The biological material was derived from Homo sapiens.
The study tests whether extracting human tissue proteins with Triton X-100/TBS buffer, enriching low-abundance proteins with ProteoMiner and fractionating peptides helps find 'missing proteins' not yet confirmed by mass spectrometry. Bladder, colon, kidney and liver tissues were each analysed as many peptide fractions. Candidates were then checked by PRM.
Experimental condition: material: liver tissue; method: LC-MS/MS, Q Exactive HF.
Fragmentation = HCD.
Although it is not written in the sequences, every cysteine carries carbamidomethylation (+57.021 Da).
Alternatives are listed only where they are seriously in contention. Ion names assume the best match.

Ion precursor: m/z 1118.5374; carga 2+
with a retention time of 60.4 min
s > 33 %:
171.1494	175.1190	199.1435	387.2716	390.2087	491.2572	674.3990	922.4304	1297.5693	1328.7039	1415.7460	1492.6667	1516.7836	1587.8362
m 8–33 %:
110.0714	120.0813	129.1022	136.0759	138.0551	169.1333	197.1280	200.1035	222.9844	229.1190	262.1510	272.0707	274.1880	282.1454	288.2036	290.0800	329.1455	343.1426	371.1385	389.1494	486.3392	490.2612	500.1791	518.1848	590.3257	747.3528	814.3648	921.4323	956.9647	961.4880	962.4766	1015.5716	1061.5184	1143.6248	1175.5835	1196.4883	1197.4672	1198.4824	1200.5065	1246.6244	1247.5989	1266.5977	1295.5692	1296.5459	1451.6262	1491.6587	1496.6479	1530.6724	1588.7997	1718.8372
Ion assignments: 175.12 y1 +R; 288.20 y2 +I; 387.27 y3 +V; 486.34 y4 +V; 674.40 y6 +GM; 1015.57 y9 +NNI; 1143.62 y10 +Q; 1328.70 y12 +GQ; 1415.75 y13 +S; 1516.78 y14 +T; 1587.84 y15 +A; 1718.84 y16 +M; 290.08 b2 +EC; 389.15 b3 +V; 518.18 b4 +E; 272.07 b2-18; 371.14 b3-18; 500.18 b4-18; 171.15 int. VV-28; 199.14 int. VV; 229.12 int. VE
Sequences that fit:
- ECVEMATSGQQNNIGMVVIR | 90%
Formula: C90H154N28O32S3 | Precursor error: +7.0 ppm | Matched intensity: 47% | Protein: Small nuclear ribonucleoprotein G (SNRPG, P62308) | Precursor neutral mass: 2235.060 Da